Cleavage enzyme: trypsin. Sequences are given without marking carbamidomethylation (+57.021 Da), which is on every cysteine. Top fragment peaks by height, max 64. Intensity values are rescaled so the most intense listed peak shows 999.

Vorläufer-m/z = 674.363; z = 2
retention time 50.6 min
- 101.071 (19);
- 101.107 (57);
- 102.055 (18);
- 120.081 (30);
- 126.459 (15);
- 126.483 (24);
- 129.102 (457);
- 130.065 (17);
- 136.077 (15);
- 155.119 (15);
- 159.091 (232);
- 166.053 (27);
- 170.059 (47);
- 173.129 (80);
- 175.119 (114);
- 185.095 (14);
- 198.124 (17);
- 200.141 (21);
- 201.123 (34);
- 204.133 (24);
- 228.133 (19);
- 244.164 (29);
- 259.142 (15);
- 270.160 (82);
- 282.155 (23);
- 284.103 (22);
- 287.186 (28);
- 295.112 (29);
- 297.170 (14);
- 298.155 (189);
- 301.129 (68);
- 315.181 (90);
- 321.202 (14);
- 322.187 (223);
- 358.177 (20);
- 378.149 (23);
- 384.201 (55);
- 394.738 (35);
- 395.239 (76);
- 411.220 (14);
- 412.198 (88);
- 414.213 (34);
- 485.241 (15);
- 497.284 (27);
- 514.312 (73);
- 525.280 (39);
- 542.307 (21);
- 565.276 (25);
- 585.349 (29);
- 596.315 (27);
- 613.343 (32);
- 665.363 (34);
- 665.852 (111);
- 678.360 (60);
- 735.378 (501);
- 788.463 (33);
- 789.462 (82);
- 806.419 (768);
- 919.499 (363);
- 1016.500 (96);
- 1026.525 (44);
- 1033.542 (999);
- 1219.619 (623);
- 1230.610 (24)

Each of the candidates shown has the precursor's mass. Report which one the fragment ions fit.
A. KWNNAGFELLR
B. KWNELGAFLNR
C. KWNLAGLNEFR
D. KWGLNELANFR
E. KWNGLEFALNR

C
Count of matched b and y ions: 5 for A, 5 for B, 13 for C, 6 for D and 5 for E.

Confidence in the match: 0.99
Matched peaks: a1 at 101.11; imm E at 102.06; imm F at 120.08; imm W at 159.09; y1 at 175.12; int NL-CO at 200.14; int NL at 228.13; a2 at 287.19; b2-H2O at 297.17; b2-NH3 at 298.16; int WN at 301.13; b2 at 315.18; y2 at 322.19; b3-H2O at 411.22; b3-NH3 at 412.20; int WNL at 414.21; a4 at 514.31; b4-NH3 at 525.28; b4 at 542.31; y4 at 565.28; a5 at 585.35; b5-NH3 at 596.32; b5 at 613.34; p-H2O++ at 665.36; p-NH3++ at 665.85; y5 at 678.36; y6 at 735.38; y7 at 806.42; y8 at 919.50; b9 at 1026.53; y9 at 1033.54; y10 at 1219.62